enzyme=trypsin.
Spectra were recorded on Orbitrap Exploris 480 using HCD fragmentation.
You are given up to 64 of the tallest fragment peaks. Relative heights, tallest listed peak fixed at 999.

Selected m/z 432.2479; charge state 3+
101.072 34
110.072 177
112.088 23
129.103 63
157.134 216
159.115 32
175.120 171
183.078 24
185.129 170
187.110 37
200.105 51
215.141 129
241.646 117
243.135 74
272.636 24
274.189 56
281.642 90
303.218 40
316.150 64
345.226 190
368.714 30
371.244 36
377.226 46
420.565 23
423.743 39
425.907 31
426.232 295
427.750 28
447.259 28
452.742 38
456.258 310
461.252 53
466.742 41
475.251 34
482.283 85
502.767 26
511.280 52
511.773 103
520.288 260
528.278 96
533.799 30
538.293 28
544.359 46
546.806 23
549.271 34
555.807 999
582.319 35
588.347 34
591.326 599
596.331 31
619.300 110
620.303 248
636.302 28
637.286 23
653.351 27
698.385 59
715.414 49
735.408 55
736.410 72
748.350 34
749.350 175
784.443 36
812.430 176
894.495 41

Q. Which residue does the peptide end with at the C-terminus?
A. Arginine [R].

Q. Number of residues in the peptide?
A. 12 amino acid residues.

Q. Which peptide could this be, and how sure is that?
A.
1) LAAQGTPERPVR - secure

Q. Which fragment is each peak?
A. 175.120 y1; 274.189 y2; 371.244 y3; 377.226 y6++; 427.750 y7++; 456.258 y8++; 520.288 y9++; 555.807 y10++; 591.326 y11++; 185.129 b2; 511.280 b10++; 736.410 y6-NH3; 368.714 y6-NH3++; 511.773 y9-NH3++; 546.806 y10-H2O++; 582.319 y11-H2O++; 502.767 b10-NH3++; 157.134 a2; 200.105 internal-AQ; 101.072 imm(Q); 112.088 imm(R-NH3)

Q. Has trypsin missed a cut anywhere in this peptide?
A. Zero.

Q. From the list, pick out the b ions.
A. b2 and b10.

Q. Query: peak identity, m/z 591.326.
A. Ion y11++ is the peak at m/z 591.326: the last 11 residues (AAQGTPERPVR), charge 2+.